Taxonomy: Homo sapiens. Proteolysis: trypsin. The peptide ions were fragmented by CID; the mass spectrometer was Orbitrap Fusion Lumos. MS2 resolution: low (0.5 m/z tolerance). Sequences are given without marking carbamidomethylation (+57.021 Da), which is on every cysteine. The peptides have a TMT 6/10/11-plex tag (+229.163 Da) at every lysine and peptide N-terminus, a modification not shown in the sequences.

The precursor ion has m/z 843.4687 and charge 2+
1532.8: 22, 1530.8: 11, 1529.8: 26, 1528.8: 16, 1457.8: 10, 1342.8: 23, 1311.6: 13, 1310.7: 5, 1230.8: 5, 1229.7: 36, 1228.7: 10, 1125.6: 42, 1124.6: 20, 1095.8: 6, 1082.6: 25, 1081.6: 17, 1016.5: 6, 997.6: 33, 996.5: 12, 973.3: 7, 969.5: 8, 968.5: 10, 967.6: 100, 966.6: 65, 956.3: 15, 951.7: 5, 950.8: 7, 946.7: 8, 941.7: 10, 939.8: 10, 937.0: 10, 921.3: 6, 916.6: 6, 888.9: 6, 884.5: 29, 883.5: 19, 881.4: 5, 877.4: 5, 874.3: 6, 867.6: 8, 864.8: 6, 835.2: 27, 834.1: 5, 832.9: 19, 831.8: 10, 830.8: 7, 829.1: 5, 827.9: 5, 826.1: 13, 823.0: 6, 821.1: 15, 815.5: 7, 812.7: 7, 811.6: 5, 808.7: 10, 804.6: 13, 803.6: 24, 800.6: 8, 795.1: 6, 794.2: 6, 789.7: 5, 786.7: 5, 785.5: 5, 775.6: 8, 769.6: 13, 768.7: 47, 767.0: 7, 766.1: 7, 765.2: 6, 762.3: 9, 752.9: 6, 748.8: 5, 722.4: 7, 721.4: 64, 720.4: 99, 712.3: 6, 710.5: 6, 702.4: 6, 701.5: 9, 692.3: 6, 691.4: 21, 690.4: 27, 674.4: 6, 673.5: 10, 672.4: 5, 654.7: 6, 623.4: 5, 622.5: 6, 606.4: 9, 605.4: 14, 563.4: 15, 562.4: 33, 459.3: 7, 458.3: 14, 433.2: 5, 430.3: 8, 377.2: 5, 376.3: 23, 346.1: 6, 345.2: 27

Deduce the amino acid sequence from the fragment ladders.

Taking the precursor at m/z 843.4687 with its charge of 2+, we get a neutral mass of 1684.923 Da.

y ions, from the C-terminus, starting at water plus a proton (19.018):
y1 376.3: +357.3 = K(+229.16)
y2 562.4: +186.1 = W
y3 690.4: +128.0 = Q
y4 803.6: +113.2 = L/I
y5 966.6: +163.0 = Y
y6 1081.6: +115.0 = D
y7 1228.7: +147.1 = F
MH+ minus the last y ion: 457.2 = maybe D + L/I, or E + V, or M + P, or N + N, after taking off the terminal +229.16; order not shown

b ions in order from the N-terminus, measured from a proton (1.007):
b1 345.2: +344.2 = D with the terminal +229.16
b2 458.3: +113.1 = L/I
b3 605.4: +147.1 = F
b4 720.4: +115.0 = D
b5 883.5: +163.1 = Y
b6 996.5: +113.0 = L/I
b7 1124.6: +128.1 = Q
b8 1310.7: +186.1 = W
Mass difference, last b ion to MH+ minus H2O: 357.2 = K(+229.16)

Calculated mass 1684.923 Da; matched peptide DIFDYIQWK. The mass differences alone cannot distinguish L from I.

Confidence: very strong
Assignments:
ion	m/z
b4	720.4
y5	966.6
y2	562.4
b1	345.2
y3	690.4
y4	803.6
y1	376.3
b7	1124.6
b5	883.5
y6	1081.6
y2 isotope	563.4
b2	458.3
b3	605.4
y4 isotope	804.6
b6	996.5
y3-NH3	673.5
y7	1228.7
a2	430.3
y3-H2O	672.4
y1 isotope	377.2
y4-H2O	785.5
b8	1310.7